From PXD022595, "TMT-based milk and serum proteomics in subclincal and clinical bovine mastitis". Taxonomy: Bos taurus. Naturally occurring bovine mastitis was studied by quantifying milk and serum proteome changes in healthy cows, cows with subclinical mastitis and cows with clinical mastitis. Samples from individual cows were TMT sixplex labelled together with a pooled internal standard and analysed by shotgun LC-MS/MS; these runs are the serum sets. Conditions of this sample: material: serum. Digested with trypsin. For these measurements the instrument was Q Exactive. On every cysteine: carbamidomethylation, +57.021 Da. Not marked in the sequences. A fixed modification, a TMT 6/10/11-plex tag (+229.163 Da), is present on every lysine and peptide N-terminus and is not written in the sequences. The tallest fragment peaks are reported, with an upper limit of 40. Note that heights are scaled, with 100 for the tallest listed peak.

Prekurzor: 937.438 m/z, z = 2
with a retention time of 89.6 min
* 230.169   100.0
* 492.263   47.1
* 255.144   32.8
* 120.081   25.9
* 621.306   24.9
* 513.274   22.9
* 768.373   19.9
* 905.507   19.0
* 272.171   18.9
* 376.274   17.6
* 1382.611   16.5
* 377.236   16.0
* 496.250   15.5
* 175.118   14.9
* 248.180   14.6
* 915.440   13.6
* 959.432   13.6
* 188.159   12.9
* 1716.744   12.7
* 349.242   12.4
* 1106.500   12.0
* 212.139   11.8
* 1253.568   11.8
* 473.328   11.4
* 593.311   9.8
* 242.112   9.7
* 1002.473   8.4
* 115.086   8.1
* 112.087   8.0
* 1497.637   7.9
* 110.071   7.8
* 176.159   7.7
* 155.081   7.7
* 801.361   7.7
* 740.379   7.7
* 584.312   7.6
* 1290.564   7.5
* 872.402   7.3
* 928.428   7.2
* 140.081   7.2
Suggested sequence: FDEFFSAGCAPGSPR
Reliability: very strong
Other contenders: none
Chemical formula: C81[13C]4H121N20[15N]O25S
Bonds covered: 11 of 14
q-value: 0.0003
Organism: Bos taurus
Observed mass: 1872.861 Da
Residues the ladder does not order: G8-C9, P11-S13
Annotation: 112.087 = immonium R-NH3 | 120.081 = immonium F | 155.081 = int. PG | 175.118 = y1 | 230.169 = cleaved tag | 242.112 = int. PGS | 255.144 = y2-NH3 | 272.171 = y2 | 349.242 = a1 | 377.236 = b1 | 492.263 = b2 | 496.250 = y5-NH3 | 513.274 = y5 | 584.312 = y6 | 593.311 = a3 | 621.306 = b3 | 740.379 = a4 | 768.373 = b4 | 801.361 = y8 | 872.402 = y9 | 915.440 = b5 | 928.428 = p-H2O²⁺ | 959.432 = y10 | 1002.473 = b6 | 1106.500 = y11 | 1253.568 = y12 | 1290.564 = b9 | 1382.611 = y13 | 1497.637 = y14